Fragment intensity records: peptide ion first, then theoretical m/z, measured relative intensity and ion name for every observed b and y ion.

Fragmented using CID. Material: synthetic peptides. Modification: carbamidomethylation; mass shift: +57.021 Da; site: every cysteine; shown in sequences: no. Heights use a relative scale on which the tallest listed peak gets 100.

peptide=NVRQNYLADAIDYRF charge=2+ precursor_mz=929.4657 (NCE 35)
322.1874 / 1 = y2
370.2197 / 1 = b3
444.7379 / 1 = b7²⁺
450.2165 / 2 = y7²⁺
480.2565 / 1 = b8²⁺
485.2507 / 79 = y3
498.2783 / 1 = b4
537.7700 / 1 = b9²⁺
542.2771 / 1 = y9²⁺
573.2885 / 1 = b10²⁺
600.2776 / 3 = y4
612.3212 / 1 = b5
623.8088 / 1 = y10²⁺
629.8306 / 1 = b11²⁺
687.3441 / 1 = b12²⁺
713.3617 / 1 = y5
768.8757 / 1 = b13²⁺
775.3846 / 2 = b6
784.3988 / 47 = y6
822.9101 / 2 = y13²⁺
846.9263 / 7 = b14²⁺
872.4443 / 2 = y14²⁺
888.4686 / 3 = b7
899.4258 / 4 = y7
959.5057 / 3 = b8
970.4629 / 3 = y8
1074.5327 / 67 = b9
1083.5470 / 3 = y9
1145.5698 / 3 = b10
1246.6102 / 2 = y10
1258.6538 / 4 = b11
1360.6532 / 2 = y11
1373.6808 / 100 = b12
1488.7118 / 2 = y12
1536.7441 / 1 = b13
1644.8129 / 1 = y13

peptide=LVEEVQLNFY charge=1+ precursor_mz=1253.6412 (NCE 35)
443.1925 / 2 = y3
471.2449 / 3 = b4
556.2766 / 1 = y4
570.3134 / 4 = b5
684.3351 / 11 = y5
698.3719 / 20 = b6
783.4036 / 5 = y6
811.4560 / 34 = b7
912.4462 / 2 = y7
925.4989 / 24 = b8
1041.4888 / 3 = y8
1072.5674 / 100 = b9
1140.5571 / 1 = y9

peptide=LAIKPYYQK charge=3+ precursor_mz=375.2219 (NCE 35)
147.1128 / 1 = y1
185.1284 / 14 = b2
213.6574 / 1 = b4²⁺
219.6210 / 1 = y3²⁺
262.1837 / 1 = b5²⁺
275.1714 / 1 = y2
298.2125 / 1 = b3
301.1526 / 1 = y4²⁺
343.7154 / 1 = b6²⁺
349.6790 / 1 = y5²⁺
413.7265 / 7 = y6²⁺
425.2471 / 1 = b7²⁺
426.3075 / 1 = b4
438.2347 / 1 = y3
470.2686 / 4 = y7²⁺
489.2764 / 1 = b8²⁺
505.7871 / 100 = y8²⁺
523.3602 / 1 = b5
601.2980 / 1 = y4
686.4236 / 1 = b6
698.3508 / 23 = y5
826.4457 / 1 = y6
849.4869 / 1 = b7
939.5298 / 1 = y7

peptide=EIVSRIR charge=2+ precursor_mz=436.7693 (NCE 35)
175.1190 / 34 = y1
243.1339 / 13 = b2
266.1717 / 4 = y4²⁺
288.2030 / 18 = y2
293.1714 / 1 = b5²⁺
315.7059 / 23 = y5²⁺
342.2024 / 2 = b3
372.2480 / 100 = y6²⁺
444.3041 / 3 = y3
531.3362 / 22 = y4
585.3355 / 25 = b5
630.4045 / 30 = y5
698.4196 / 31 = b6
743.4886 / 1 = y6

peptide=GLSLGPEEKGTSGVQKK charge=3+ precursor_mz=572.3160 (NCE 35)
171.1128 / 2 = b2
202.1368 / 1 = y3²⁺
258.1448 / 6 = b3
275.2078 / 1 = y2
280.1818 / 1 = y5²⁺
323.6978 / 1 = y6²⁺
371.2289 / 2 = b4
374.2216 / 1 = y7²⁺
402.7323 / 1 = y8²⁺
403.2664 / 1 = y3
428.2504 / 3 = b5
466.7798 / 3 = y9²⁺
502.3347 / 1 = y4
525.3031 / 1 = b6
531.3011 / 2 = y10²⁺
535.2798 / 1 = b11²⁺
559.3562 / 2 = y5
578.7958 / 1 = b12²⁺
607.3066 / 1 = b13²⁺
644.3488 / 36 = y12²⁺
646.3882 / 2 = y6
654.3457 / 1 = b7
656.8408 / 1 = b14²⁺
672.8595 / 57 = y13²⁺
720.8701 / 3 = b15²⁺
729.4016 / 38 = y14²⁺
747.4359 / 1 = y7
772.9175 / 100 = y15²⁺
783.3883 / 1 = b8
784.9175 / 2 = b16²⁺
804.4574 / 1 = y8
829.4596 / 1 = y16²⁺
911.4833 / 1 = b9
932.5524 / 1 = y9
968.5048 / 1 = b10
1069.5524 / 1 = b11
1156.5845 / 1 = b12
1440.7329 / 1 = b15

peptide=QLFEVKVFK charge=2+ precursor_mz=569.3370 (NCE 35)
242.1499 / 18 = b2
261.1759 / 1 = y4²⁺
294.1812 / 23 = y2
373.2158 / 2 = b6²⁺
375.2314 / 5 = y6²⁺
389.2183 / 12 = b3
393.2496 / 19 = y3
448.7657 / 27 = y7²⁺
496.2842 / 13 = b8²⁺
505.3077 / 12 = y8²⁺
518.2609 / 5 = b4
521.3446 / 32 = y4
617.3293 / 5 = b5
620.4130 / 45 = y5
745.4243 / 2 = b6
749.4556 / 31 = y6
844.4927 / 6 = b7
896.5240 / 100 = y7
991.5612 / 13 = b8
1009.6081 / 4 = y8

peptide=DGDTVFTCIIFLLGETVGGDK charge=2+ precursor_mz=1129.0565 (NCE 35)
319.1612 / 2 = y3
376.1827 / 9 = y4
389.1303 / 4 = b4
475.2511 / 7 = y5
488.1987 / 15 = b5
568.3033 / 13 = y11²⁺
576.2988 / 19 = y6
624.8453 / 5 = y12²⁺
635.2672 / 14 = b6
681.3874 / 11 = y13²⁺
705.3414 / 22 = y7
736.3148 / 12 = b7
761.4027 / 9 = y14²⁺
762.3629 / 100 = y8
875.4469 / 50 = y9
885.4608 / 13 = y16²⁺
896.3455 / 16 = b8
985.5188 / 24 = y18²⁺
988.5309 / 40 = y10
1009.4295 / 24 = b9
1071.5430 / 18 = y20²⁺
1135.5994 / 20 = y11
1248.6835 / 40 = y12
1269.5820 / 24 = b11
1361.7675 / 10 = y13
1382.6660 / 24 = b12
1495.7501 / 25 = b13
1521.7981 / 51 = y14
1552.7716 / 9 = b14
1622.8458 / 26 = y15
1681.8142 / 5 = b15
1769.9142 / 31 = y16
1782.8618 / 3 = b16
1868.9827 / 1 = y17
1881.9303 / 2 = b17
1938.9518 / 3 = b18
1970.0303 / 3 = y18

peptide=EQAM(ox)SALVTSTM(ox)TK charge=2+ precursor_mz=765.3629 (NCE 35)
248.1605 / 2 = y2
258.1085 / 1 = b2
329.1456 / 1 = b3
392.1995 / 1 = y7²⁺
395.1959 / 5 = y3
448.7415 / 1 = y8²⁺
476.1810 / 1 = b4
484.2601 / 1 = y9²⁺
496.2436 / 11 = y4
563.2130 / 1 = b5
583.2756 / 31 = y5
601.2938 / 4 = y11²⁺
634.2501 / 6 = b6
636.8123 / 10 = y12²⁺
684.3232 / 100 = y6
700.8416 / 2 = y13²⁺
747.3342 / 47 = b7
783.3917 / 56 = y7
846.4026 / 13 = b8
896.4758 / 40 = y8
947.4503 / 5 = b9
967.5129 / 12 = y9
1034.4823 / 1 = b10
1054.5449 / 21 = y10
1135.5299 / 1 = b11
1201.5803 / 4 = y11
1272.6174 / 9 = y12
1282.5653 / 1 = b12
1383.6130 / 1 = b13

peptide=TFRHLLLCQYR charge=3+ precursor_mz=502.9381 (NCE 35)
175.1190 / 2 = y1
203.1159 / 1 = b3²⁺
233.6241 / 1 = y3²⁺
249.1234 / 2 = b2
271.6453 / 2 = b4²⁺
328.1874 / 39 = b5²⁺
338.1823 / 7 = y2
384.7294 / 100 = b6²⁺
405.2245 / 5 = b3
426.7234 / 6 = y6²⁺
441.2714 / 54 = b7²⁺
466.2408 / 20 = y3
483.2655 / 9 = y7²⁺
521.2867 / 11 = b8²⁺
542.2834 / 25 = b4
551.7949 / 2 = y8²⁺
585.3160 / 7 = b9²⁺
626.2715 / 82 = y4
629.8455 / 22 = y9²⁺
655.3674 / 30 = b5
666.8477 / 4 = b10²⁺
703.3797 / 4 = y10²⁺
739.3556 / 89 = y5
768.4515 / 24 = b6
852.4396 / 17 = y6
881.5356 / 6 = b7
965.5237 / 1 = y7
1041.5663 / 1 = b8
1102.5826 / 1 = y8
1169.6248 / 1 = b9

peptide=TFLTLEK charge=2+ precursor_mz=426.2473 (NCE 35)
147.1128 / 1 = y1
249.1234 / 33 = b2
276.1554 / 1 = y2
302.1892 / 1 = y5²⁺
362.2074 / 4 = b3
375.7234 / 2 = y6²⁺
389.2395 / 2 = y3
463.2551 / 1 = b4
490.2871 / 12 = y4
576.3392 / 1 = b5
603.3712 / 100 = y5
705.3818 / 1 = b6
750.4396 / 3 = y6

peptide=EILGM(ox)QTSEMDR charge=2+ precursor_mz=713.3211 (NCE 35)
243.1339 / 3 = b2
290.1459 / 7 = y2
356.2180 / 2 = b3
369.6580 / 1 = y6²⁺
413.2395 / 1 = b4
421.1864 / 15 = y3
507.2050 / 5 = y8²⁺
535.7157 / 15 = y9²⁺
550.2289 / 13 = y4
560.2748 / 6 = b5
592.2578 / 100 = y10²⁺
637.2610 / 30 = y5
648.7997 / 2 = y11²⁺
688.3334 / 3 = b6
738.3087 / 27 = y6
789.3811 / 4 = b7
866.3672 / 33 = y7
876.4131 / 2 = b8
1005.4557 / 3 = b9
1013.4026 / 8 = y8
1070.4241 / 40 = y9
1136.4962 / 2 = b10
1183.5082 / 11 = y10
1251.5232 / 3 = b11
1296.5923 / 1 = y11